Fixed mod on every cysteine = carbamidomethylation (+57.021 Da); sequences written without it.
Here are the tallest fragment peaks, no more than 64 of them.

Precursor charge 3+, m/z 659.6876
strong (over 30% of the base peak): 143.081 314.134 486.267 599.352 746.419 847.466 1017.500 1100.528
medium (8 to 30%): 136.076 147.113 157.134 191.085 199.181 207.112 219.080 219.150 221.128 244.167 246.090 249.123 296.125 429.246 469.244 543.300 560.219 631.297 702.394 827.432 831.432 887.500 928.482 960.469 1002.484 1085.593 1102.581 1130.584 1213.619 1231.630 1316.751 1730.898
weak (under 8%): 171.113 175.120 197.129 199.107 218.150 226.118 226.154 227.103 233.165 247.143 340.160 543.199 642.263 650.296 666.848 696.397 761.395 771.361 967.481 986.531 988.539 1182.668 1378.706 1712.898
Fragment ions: y1 = 147.113, y2 = 218.150, y4 = 429.246, y5 = 486.267, y6 = 599.352, y7 = 746.419, y8 = 847.466, y16 = 1730.898, b2 = 247.143, b6 = 702.394, b7 = 831.432, b8 = 960.469, b9 = 1017.500, b10 = 1130.584, b11 = 1231.630, b12 = 1378.706, y5-NH3 = 469.244, y16-H2O = 1712.898, b11-H2O = 1213.619, a2 = 219.150, internal GI = 171.113, internal TF-CO = 221.128, internal TF = 249.123, internal GPNA = 340.160
Possible sequences: {"FVGRLEEEGITFIGPNAK": "secure, 99%"}
PTMs: none
Error: +2.1 ppm
Source protein: Propionyl-CoA carboxylase alpha chain, mitochondrial (NEMVEDRAFT_v1g171935, A7SLP5)
Protein positions: 138-155
Taxon: Nematostella vectensis
Order taken from the database: F1-V2, G3-E6, P15-N16

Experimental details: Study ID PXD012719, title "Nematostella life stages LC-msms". Species of origin: Nematostella vectensis. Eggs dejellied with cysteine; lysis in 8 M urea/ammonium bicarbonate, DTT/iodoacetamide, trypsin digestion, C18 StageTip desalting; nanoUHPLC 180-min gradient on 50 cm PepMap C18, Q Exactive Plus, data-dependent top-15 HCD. The proteins were cleaved with trypsin. Fragment peaks have been charge-reduced to 1+ wherever their charge could be determined.